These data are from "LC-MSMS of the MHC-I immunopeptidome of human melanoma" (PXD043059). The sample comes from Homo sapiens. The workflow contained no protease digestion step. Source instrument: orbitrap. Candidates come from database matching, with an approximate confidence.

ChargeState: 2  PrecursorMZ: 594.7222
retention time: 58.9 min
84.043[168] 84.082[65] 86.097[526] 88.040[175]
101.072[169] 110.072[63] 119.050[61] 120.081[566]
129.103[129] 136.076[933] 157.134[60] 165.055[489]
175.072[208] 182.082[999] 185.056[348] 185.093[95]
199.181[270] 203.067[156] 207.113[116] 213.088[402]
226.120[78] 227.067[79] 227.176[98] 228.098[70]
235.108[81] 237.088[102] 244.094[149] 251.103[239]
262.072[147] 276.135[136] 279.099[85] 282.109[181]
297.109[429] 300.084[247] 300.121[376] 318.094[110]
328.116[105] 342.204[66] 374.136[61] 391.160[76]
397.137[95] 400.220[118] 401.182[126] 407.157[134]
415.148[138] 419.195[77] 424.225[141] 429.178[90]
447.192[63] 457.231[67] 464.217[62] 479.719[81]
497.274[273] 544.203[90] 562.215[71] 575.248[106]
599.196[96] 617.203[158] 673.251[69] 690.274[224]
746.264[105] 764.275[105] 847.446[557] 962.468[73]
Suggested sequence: DSDPDSFQDY
ID confidence: very strong
Formula: C50H65N11O23; Monoisotopic mass: 1187.4255 Da; Precursor mass error: +3.7 ppm; Share of listed intensity explained: 63%; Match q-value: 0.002; Protein's organism: Homo sapiens; Precursor neutral mass: 1187.430 Da; Stretches of unproven order: D1-S2, D5-S6
Annotation: immonium Q-NH3 (84.043) | a1 (88.040) | immonium Q (101.072) | immonium F (120.081) | immonium Y (136.076) | a2 (175.072) | y1 (182.082) | b2-H2O (185.056) | internal DP-CO (185.093) | b2 (203.067) | internal SF-CO (207.113) | internal DP (213.088) | internal SF (235.108) | internal QD (244.094) | internal FQ (276.135) | y2-H2O (279.099) | internal SDP-H2O (282.109) | y2 (297.109) | b3-H2O (300.084) | internal SDP (300.121) | b3 (318.094) | internal DPD (328.116) | internal FQD (391.160) | b4-H2O (397.137) | y3-H2O (407.157) | b4 (415.148) | internal PDSF (447.192) | internal PDSFQ (575.248) | b6-H2O (599.196) | b6 (617.203) | internal PDSFQD (690.274) | b7-H2O (746.264) | b7 (764.275)